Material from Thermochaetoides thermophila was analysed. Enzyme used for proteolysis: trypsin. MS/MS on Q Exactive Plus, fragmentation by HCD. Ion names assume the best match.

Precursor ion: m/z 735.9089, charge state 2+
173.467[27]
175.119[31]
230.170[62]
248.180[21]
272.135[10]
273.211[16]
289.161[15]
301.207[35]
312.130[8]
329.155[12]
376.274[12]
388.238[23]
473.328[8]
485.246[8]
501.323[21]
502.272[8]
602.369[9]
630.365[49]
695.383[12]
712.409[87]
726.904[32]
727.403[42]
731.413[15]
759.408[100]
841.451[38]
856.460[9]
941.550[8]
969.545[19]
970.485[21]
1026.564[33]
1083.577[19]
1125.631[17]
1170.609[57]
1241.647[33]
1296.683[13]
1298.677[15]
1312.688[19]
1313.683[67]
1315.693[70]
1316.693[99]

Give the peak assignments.
y1: 175.119
tag ion: 230.170
y2-NH3: 272.135
a1: 273.211
y2: 289.161
b1: 301.207
y3-NH3: 329.155
b2: 388.238
a3: 473.328
y5-NH3: 485.246
b3: 501.323
y5: 502.272
a4: 602.369
b4: 630.365
y7-NH3: 695.383
y7: 712.409
precursor-H2O^2: 726.904
precursor-H2O^2 isotope: 727.403
a5: 731.413
b5: 759.408
y8: 841.451
b6: 856.460
a7: 941.550
b7: 969.545
y9: 970.485
b8: 1026.564
y10: 1083.577
b9: 1125.631
y11: 1170.609

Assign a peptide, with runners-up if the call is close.
[+229.1629]-ASLEEPLGVGNR [almost certain]

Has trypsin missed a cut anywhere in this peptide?
No.

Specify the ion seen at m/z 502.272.
mz=502.272; ion=y5; description=the last 5 residues (GVGNR), charge 1+

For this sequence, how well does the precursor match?
The theoretical m/z is 735.9093, which gives an error of -0.6 ppm.